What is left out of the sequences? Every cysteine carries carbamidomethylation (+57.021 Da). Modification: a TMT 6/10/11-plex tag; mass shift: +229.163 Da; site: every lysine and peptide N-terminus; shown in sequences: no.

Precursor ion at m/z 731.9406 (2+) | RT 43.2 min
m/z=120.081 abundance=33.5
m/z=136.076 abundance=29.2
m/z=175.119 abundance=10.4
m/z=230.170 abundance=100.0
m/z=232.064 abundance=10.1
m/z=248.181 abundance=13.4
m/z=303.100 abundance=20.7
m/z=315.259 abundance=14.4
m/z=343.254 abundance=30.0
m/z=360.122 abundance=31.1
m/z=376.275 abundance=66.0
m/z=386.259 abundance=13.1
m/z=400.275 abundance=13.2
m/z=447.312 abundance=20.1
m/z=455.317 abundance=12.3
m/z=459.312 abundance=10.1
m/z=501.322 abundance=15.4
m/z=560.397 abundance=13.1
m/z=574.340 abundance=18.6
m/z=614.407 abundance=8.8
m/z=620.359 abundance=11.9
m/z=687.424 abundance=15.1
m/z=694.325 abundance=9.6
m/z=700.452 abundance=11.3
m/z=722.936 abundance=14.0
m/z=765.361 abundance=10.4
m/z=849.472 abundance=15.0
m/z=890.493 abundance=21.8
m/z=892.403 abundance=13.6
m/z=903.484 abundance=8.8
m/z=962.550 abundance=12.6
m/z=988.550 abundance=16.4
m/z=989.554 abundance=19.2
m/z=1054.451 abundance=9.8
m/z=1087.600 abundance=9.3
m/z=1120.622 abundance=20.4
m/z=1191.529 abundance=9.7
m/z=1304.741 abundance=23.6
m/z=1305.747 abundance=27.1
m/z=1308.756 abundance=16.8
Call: LGTLCELAK (prob. 99%)
Monoisotopic mass: 1461.8631 Da
Bond coverage: 7 of 8
Organism: Oceanidesulfovibrio marinus
Marked peaks:
* 230.170 = intact tag
* 315.259 = a(1)
* 343.254 = b(1)
* 376.275 = y(1)
* 400.275 = b(2)
* 447.312 = y(2)
* 501.322 = b(3)
* 560.397 = y(3)
* 614.407 = b(4)
* 722.936 = parent-18^2+
* 849.472 = y(5)
* 903.484 = b(6)
* 962.550 = y(6)
* 1087.600 = b(8)
* 1120.622 = y(8)

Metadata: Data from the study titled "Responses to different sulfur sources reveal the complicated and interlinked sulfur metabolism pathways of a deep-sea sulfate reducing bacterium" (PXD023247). The sample was sourced from Oceanidesulfovibrio marinus. Recorded for this sample: run type: fraction series; strain: CS1; material: cells. The protease used was trypsin. Instrument: Q Exactive Plus (fragmentation by HCD).